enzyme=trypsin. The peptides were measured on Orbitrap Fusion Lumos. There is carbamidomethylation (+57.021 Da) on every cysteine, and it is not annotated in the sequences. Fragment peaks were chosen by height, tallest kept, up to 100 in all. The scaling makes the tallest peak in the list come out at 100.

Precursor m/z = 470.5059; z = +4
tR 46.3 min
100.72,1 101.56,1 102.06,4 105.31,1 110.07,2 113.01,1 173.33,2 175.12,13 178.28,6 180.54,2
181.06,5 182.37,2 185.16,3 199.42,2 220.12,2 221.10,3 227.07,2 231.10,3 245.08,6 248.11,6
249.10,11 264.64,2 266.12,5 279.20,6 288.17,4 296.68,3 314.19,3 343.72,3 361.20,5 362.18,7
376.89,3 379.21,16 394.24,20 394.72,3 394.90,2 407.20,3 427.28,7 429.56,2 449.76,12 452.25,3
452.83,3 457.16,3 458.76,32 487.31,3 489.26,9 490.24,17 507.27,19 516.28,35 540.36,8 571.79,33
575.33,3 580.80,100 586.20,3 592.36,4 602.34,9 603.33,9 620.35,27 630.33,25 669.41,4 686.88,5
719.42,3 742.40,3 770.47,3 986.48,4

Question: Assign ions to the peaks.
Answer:
* 175.12 = y1
* 279.20 = y4 2+
* 343.72 = y5 2+
* 394.24 = y6 2+
* 458.76 = y7 2+
* 516.28 = y8 2+
* 580.80 = y9 2+
* 630.33 = y10 2+
* 686.88 = y11 2+
* 266.12 = b2
* 379.21 = b3
* 507.27 = b4
* 620.35 = b5
* 719.42 = b6
* 314.19 = y2-NH3
* 427.28 = y3-NH3
* 540.36 = y4-NH3
* 669.41 = y5-NH3
* 449.76 = y7-H2O 2+
* 571.79 = y9-H2O 2+
* 248.11 = b2-H2O
* 249.10 = b2-NH3
* 361.20 = b3-H2O
* 362.18 = b3-NH3
* 489.26 = b4-H2O
* 490.24 = b4-NH3
* 602.34 = b5-H2O
* 603.33 = b5-NH3
* 592.36 = a5
* 227.07 = internal ED-H2O
* 231.10 = internal ET
* 245.08 = internal ED
* 102.06 = immonium E
* 110.07 = immonium H

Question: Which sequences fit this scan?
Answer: QHLQLVEDETELLRR (confident, 99%)